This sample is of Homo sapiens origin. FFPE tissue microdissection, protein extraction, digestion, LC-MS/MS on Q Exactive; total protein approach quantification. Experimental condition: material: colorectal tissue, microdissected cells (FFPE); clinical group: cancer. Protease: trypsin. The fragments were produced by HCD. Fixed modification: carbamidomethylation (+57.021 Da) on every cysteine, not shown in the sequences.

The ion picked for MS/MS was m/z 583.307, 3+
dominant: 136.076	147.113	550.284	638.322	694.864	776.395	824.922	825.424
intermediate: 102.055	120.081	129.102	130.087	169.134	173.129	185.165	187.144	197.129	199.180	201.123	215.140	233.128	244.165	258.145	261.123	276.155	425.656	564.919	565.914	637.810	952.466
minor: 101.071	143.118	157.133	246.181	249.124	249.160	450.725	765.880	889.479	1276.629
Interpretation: VPYIVRQCVEEVEK
Match probability: 0.90
Modified residues: only the fixed ones
Backbone bonds with an ion: 6 of 13
Observed mass: 1746.899 Da
Residues whose order the peaks leave open: V5-V12
Labelled peaks: 101.071 [immonium Q] | 102.055 [immonium E] | 129.102 [y1-H2O] | 130.087 [y1-NH3] | 136.076 [immonium Y] | 147.113 [y1] | 169.134 [a2] | 197.129 [b2] | 233.128 [internal PY-CO] | 258.145 [y2-H2O] | 261.123 [internal PY] | 276.155 [y2] | 550.284 [y13+++] | 638.322 [y10++] | 694.864 [y11++] | 776.395 [y12++] | 824.922 [y13++] | 825.424 [y13++ isotope]